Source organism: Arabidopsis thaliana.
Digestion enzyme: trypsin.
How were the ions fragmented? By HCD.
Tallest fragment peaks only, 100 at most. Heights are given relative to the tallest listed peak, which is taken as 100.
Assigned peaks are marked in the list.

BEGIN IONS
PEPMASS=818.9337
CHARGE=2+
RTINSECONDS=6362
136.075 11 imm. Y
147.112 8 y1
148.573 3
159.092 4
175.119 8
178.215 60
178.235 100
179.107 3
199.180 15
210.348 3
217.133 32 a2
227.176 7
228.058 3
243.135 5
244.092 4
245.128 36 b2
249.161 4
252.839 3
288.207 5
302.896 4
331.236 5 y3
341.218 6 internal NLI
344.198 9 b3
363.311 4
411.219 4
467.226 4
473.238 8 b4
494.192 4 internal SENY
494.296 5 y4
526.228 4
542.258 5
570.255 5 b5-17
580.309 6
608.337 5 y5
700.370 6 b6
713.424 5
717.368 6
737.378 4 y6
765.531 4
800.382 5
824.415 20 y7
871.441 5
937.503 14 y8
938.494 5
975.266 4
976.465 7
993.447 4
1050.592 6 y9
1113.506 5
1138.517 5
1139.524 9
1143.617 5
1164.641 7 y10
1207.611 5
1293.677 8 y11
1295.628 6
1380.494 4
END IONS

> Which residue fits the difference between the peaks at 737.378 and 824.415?
A residue mass of 87.032, that of serine (S), matches the observed gap of 87.037.

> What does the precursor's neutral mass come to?
Applying (m/z − 1.00728) × 2 yields 1635.853 Da.

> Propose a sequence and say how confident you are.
{"PFVENLISENYALK": 0.99}

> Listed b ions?
b2, b3, b4 and b6.